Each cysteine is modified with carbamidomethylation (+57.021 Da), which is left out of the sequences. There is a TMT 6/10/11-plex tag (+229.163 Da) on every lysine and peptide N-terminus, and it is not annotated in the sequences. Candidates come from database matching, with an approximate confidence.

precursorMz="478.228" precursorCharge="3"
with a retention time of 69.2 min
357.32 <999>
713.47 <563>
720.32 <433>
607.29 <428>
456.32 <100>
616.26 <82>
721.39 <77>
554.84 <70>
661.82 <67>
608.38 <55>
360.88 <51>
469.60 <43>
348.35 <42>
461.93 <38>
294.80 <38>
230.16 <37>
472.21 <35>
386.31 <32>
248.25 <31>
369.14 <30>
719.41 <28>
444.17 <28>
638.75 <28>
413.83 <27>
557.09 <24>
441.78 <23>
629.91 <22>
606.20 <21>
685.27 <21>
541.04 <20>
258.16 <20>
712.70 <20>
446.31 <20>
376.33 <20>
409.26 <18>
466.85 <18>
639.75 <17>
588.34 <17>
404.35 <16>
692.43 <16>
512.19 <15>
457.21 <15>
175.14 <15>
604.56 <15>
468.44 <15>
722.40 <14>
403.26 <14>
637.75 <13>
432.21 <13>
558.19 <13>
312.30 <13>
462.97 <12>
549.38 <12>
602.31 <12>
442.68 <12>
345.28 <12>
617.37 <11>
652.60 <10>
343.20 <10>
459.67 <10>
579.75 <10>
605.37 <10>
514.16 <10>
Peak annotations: 357.32 (y6^2) | 369.14 (y3) | 413.83 (y7^2) | 456.32 (y4) | 457.21 (y4 iso1) | 607.29 (b3) | 608.38 (b3 iso1) | 616.26 (y5) | 617.37 (y5 iso1) | 629.91 (b9^2) | 713.47 (y6) | 720.32 (b4) | 721.39 (b4 iso1)
Proposed peptide: MDMLPCSGHR
Confidence in the match: 99%
Chemical formula: C55[13C]4H98N17[15N]O17S3
Calculated mass: 1431.6624 Da
Bond coverage: 6 of 9
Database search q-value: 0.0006
Protein match: Acetyl-CoA synthetase (PAPYR_6378, A0ABQ8UIG0)
Protein's organism: Paratrimastix pyriformis
Residues the ladder does not order: M1-M3, G8-H9

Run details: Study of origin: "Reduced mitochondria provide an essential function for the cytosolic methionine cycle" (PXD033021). The biological source of the sample is Paratrimastix pyriformis. Recorded for this sample: material: cells; tmt channels: differential centrifugation subcellular fractions (LOPIT). The proteins were cleaved with trypsin. The measurements used Orbitrap Fusion as the mass spectrometer and CID for fragmentation. Fragments were measured at unit resolution, so match them within 0.5 m/z.